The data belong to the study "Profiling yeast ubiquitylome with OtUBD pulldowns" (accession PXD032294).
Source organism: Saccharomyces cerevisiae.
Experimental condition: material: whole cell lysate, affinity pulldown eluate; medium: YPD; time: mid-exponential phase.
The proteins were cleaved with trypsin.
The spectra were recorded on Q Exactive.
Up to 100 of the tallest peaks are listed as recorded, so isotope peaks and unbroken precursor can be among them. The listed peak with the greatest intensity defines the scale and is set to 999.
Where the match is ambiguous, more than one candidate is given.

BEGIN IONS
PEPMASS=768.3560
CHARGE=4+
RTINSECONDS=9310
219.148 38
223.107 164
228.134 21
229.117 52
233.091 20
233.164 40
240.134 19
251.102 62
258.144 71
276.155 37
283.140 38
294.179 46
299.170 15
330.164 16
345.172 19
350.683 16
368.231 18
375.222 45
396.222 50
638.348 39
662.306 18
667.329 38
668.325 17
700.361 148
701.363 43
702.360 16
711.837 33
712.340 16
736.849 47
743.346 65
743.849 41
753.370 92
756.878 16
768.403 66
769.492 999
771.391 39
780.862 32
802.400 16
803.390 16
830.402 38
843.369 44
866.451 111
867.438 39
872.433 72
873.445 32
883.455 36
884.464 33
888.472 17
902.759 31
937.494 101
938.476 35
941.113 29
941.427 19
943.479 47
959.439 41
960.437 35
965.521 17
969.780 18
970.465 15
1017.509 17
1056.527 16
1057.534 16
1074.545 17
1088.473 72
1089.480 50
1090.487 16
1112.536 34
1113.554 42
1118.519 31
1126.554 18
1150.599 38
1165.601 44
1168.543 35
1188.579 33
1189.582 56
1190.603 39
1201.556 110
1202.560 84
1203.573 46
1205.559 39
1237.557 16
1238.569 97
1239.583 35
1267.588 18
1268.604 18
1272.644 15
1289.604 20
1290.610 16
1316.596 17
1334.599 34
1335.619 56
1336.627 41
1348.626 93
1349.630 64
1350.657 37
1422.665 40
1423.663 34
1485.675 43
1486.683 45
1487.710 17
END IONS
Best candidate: YSN(+0.98)GLEAHEHSIFVHFLEEYYEVEK
Certainty: 0.85
Not ruled out: none in contention
Modified residues: deamidation on N3
Molecular formula: C142H196N32O45
Precursor mass error: -2.7 ppm
Matched intensity: 26%
Bonds covered: 12 of 24
Taxon: Saccharomyces cerevisiae
Precursor neutral mass: 3069.395 Da
Order not fixed by the main ion series: N3-F13, Y21-E22, E24-K25
Explained peaks: y2 +EK = 276.155 | y3 +V = 375.222 | y5 +YE = 667.329 | y6 +Y = 830.402 | y7 +E = 959.439 | y8 +E = 1088.473 | y9 +L = 1201.556 | y10 +F = 1348.626 | y11 +H = 1485.675 | y11^2 = 743.346 | y24^3 = 969.780 | b2 +YS = 251.102 | b13 = 1486.683 | y2-H2O = 258.144 | y7-H2O = 941.427 | b2-H2O = 233.091 | a2 = 223.107 | y11^2 iso1 = 743.849 | y7 iso1 = 960.437 | y8 iso1 = 1089.480 | y8 iso2 = 1090.487 | y9 iso1 = 1202.560 | y9 iso2 = 1203.573 | y10 iso1 = 1349.630